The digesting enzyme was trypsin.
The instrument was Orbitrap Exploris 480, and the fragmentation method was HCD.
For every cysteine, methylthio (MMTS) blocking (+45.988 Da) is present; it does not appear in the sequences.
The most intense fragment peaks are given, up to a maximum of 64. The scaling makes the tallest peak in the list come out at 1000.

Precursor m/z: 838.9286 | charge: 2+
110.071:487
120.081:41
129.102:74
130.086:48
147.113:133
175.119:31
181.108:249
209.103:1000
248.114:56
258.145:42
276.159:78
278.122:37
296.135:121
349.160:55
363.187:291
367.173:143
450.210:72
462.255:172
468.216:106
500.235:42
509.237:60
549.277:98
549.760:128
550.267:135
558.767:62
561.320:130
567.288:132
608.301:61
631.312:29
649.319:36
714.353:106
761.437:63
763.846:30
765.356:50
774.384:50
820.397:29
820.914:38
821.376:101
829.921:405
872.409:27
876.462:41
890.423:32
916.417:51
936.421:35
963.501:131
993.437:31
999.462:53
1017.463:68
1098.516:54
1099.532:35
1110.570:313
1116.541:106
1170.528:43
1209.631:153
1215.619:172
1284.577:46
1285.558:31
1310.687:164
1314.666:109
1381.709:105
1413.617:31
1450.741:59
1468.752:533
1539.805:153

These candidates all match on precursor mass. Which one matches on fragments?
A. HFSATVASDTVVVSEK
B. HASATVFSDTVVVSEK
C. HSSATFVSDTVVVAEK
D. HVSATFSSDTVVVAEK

Pick B, HASATVFSDTVVVSEK. Matched ions (b and y): 18 for A, 28 for B, 3 for C and 3 for D.

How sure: 99%
Explained peaks: 110.071 -> imm(H), 120.081 -> imm(F), 129.102 -> y1-H2O, 130.086 -> y1-NH3, 147.113 -> y1, 181.108 -> a2, 209.103 -> b2, 258.145 -> y2-H2O, 276.159 -> y2, 278.122 -> b3-H2O, 296.135 -> b3, 349.160 -> b4-H2O, 363.187 -> y3, 367.173 -> b4, 450.210 -> b5-H2O, 462.255 -> y4, 468.216 -> b5, 500.235 -> b10-H2O++, 509.237 -> b10++, 549.277 -> b6-H2O, 549.760 -> b11-H2O++, 550.267 -> b11-H2O++ isotope, 558.767 -> b11++, 561.320 -> y5, 567.288 -> b6, 608.301 -> b12++, 714.353 -> b7, 761.437 -> y7, 829.921 -> precursor-H2O++, 876.462 -> y8, 916.417 -> b9, 963.501 -> y9, 999.462 -> b10-H2O, 1017.463 -> b10, 1098.516 -> b11-H2O, 1110.570 -> y10, 1116.541 -> b11, 1209.631 -> y11, 1215.619 -> b12, 1310.687 -> y12, 1314.666 -> b13, 1381.709 -> y13, 1450.741 -> y14-H2O, 1468.752 -> y14, 1539.805 -> y15